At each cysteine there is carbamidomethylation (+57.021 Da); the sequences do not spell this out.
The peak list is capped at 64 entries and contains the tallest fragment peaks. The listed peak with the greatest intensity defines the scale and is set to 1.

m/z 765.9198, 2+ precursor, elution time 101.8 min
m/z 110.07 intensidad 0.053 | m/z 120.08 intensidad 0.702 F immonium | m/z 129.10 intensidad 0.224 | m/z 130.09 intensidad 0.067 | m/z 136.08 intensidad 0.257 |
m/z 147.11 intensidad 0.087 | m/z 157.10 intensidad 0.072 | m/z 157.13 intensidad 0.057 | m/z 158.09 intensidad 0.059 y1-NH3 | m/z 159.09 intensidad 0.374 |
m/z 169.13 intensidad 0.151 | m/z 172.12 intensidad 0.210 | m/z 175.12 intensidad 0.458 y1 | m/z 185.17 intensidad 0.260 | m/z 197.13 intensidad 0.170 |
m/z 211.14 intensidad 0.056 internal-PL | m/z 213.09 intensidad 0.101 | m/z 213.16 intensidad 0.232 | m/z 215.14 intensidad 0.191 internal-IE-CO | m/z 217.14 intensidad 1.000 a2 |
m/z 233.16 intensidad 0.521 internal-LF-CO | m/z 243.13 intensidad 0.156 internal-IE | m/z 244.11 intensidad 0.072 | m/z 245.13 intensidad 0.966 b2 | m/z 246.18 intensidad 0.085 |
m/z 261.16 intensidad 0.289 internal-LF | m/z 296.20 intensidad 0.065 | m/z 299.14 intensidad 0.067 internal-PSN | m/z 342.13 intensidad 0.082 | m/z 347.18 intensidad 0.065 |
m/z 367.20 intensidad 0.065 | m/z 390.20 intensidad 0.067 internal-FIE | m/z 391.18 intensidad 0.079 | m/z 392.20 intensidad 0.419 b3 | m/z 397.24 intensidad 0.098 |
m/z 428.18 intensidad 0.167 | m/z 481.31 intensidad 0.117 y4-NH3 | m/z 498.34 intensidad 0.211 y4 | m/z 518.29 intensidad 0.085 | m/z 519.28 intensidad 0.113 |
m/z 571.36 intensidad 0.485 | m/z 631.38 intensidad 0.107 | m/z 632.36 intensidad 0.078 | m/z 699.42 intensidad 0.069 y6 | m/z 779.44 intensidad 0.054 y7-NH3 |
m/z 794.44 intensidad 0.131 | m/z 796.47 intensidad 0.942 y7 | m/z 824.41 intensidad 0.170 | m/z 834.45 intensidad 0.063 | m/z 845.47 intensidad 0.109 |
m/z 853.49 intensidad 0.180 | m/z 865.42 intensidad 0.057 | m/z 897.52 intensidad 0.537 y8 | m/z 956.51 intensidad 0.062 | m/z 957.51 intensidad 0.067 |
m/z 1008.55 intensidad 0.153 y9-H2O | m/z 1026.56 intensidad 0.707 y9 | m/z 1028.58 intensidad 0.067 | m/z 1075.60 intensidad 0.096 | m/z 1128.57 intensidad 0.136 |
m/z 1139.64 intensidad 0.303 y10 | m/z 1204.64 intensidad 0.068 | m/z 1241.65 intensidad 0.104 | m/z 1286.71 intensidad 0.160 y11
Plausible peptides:
1. MLFIETPSNPLLR (prob. 99%)
Modifications: none | Calculated mass: 1529.8276 Da | Precursor mass error: -1.7 ppm | Cleavages seen: 8 of 12 | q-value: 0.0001

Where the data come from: Sample source (organism): Staphylococcus aureus. Sample details: strain: SA191REV (sequence type 239); material: cells; medium: LB. The peptides result from digestion with trypsin. What were the spectra measured on? Q Exactive HF.